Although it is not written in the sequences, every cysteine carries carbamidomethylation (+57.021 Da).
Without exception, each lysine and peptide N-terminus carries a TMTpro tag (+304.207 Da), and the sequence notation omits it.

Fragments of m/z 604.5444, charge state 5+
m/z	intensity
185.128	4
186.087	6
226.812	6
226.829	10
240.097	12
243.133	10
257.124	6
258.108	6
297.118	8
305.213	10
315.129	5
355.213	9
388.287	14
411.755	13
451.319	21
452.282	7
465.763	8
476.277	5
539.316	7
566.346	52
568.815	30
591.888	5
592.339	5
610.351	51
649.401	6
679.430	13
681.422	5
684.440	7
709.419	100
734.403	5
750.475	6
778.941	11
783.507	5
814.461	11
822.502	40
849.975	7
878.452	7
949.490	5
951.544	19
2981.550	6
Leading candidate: FSAVLEQGAIAAGSDDKAIDK
Match confidence: 0.99
Chemical formula: C115[13C]21H223N27[15N]6O42 | Monoisotopic mass: 3017.6855 Da | Matched intensity: 77% | Bond coverage: 14 of 20 | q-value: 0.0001 | Precursor neutral mass: 3017.686 Da
Explained peaks:
mz,ion
709.419,b(4)
566.346,y(2)
610.351,b(3)
822.502,b(5)
451.319,y(1)
951.544,b(6)
679.430,y(3)
240.097,int(EQ-H2O)
778.941,y(9)^2+
814.461,y(10)^2+
243.133,int(LE)
305.213,tag ion
297.118,int(EQG-H2O)
452.282,b(1)
849.975,y(11)^2+
539.316,b(2)
649.401,y(6)^2+
257.124,int(QGA)
186.087,int(QG)
258.108,int(EQ)
591.888,y(5)^2+
315.129,int(EQG)
681.422,a(4)
592.339,b(3)-H2O
734.403,int(DDKA)
185.128,int(AI)

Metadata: The sample was digested using trypsin. The peptides were measured on Orbitrap Fusion Lumos.